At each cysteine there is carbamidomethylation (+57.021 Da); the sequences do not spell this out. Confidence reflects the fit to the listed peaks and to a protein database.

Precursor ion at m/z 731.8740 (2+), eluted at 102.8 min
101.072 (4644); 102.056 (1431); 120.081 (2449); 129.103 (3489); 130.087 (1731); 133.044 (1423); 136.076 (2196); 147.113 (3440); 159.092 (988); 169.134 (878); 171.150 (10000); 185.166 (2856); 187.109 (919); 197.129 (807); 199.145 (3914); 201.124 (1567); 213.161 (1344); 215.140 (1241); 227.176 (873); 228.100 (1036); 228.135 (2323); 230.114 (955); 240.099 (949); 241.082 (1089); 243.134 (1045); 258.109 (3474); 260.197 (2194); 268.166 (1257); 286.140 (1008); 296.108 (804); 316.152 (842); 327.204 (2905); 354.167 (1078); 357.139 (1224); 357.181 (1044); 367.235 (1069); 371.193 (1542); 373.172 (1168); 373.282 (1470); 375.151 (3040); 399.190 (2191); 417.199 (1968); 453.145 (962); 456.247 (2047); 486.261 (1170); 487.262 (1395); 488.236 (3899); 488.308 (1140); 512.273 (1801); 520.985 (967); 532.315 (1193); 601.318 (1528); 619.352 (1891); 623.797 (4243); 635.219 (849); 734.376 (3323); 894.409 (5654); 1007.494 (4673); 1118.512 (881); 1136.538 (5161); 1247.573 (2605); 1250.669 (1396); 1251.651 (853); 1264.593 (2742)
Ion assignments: {"y1 +K": 147.113, "y2 +L": 260.197, "y3 +L": 373.282, "y4 +D": 488.308, "y5 +M": 619.352, "y6 +D": 734.376, "y7 +C": 894.409, "y8 +L": 1007.494, "y9 +E": 1136.538, "y10 +Q": 1264.593, "b2 +VV": 199.145, "b3 +Q": 327.204, "b4 +E": 456.247, "y1-H2O": 129.103, "y1-NH3": 130.087, "y10-NH3": 1247.573, "y10-H2O^2": 623.797, "a2": 171.150, "int(EL-CO)": 215.140, "int(LL)": 227.176, "int(VQ)": 228.135, "int(QE-CO)": 230.114, "int(QE-H2O)": 240.099, "int(EL)": 243.134, "int(QE)": 258.109, "int(VQE)": 357.181, "int(QEL)": 371.193, "imm Q": 101.072, "imm E": 102.056, "imm C(cam)": 133.044}
Best match: VVQELCDMDLLK [99%]
PTMs: only the fixed ones
Calculated mass: 1461.7207 Da
Explained intensity: 63%
Bond coverage: 10 of 11
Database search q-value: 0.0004
Source protein: Vitellogenin (NEMVEDRAFT_v1g205229, A7S177)
Location: 494-505

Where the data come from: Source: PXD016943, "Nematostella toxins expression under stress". Sample source (organism): Nematostella vectensis. Experimental condition: material: whole polyps (3 females pooled); strain: North Carolina population; treatment: control (20 °C, normal conditions). Digestion: trypsin. MS instrument: Q Exactive | fragmentation: HCD.